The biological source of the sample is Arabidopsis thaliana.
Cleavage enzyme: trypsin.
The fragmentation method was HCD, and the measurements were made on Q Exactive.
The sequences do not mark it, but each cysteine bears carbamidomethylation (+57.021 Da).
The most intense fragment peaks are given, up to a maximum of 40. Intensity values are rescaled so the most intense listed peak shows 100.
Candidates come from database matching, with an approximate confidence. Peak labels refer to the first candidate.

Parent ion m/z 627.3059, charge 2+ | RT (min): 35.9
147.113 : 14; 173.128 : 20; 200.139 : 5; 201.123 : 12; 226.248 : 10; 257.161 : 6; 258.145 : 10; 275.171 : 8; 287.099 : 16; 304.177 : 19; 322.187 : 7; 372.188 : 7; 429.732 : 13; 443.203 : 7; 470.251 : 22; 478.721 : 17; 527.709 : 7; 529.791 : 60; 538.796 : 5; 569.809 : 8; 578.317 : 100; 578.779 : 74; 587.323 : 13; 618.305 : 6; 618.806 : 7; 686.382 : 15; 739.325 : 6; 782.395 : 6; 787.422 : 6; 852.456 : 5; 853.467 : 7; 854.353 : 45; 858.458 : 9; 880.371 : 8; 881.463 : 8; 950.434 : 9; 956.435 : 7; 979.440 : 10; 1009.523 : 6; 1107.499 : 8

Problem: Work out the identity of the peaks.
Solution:
* 147.11 = y_1 +K
* 275.17 = y_2 +Q
* 686.38 = y_6
* 950.43 = y_8 +PS[Phospho]
* 304.18 = b_2 +RF
* 880.37 = b_7
* 979.44 = b_8 +V
* 1107.50 = b_9 +Q
* 257.16 = y_2-H2O
* 258.15 = y_2-NH3
* 852.46 = y_8-H3PO4
* 470.25 = b_4-H3PO4
* 782.40 = b_7-H3PO4
* 881.46 = b_8-H3PO4
* 1009.52 = b_9-H3PO4
* 578.32 = precursor-H3PO4^2
* 618.31 = precursor-H2O^2
* 618.81 = precursor-H2O^2 iso1

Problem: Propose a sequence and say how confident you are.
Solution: RFPS[Phospho]PTNVQK
Certainty: high, 99%

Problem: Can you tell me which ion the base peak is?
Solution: The ion at m/z 578.317 is precursor-H3PO4^2, corresponding to the whole peptide after loss of phosphoric acid.

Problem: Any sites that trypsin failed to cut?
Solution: Yes, 1: after R1.

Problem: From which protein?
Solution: Uncharacterized protein At5g55600 (At5g55600, Q0WQ11), residues 364 to 373; it is shared, with other genes numbering 3.

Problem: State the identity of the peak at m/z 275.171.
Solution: The ion at m/z 275.171 is y_2, corresponding to the last 2 residues (QK), charge 1+.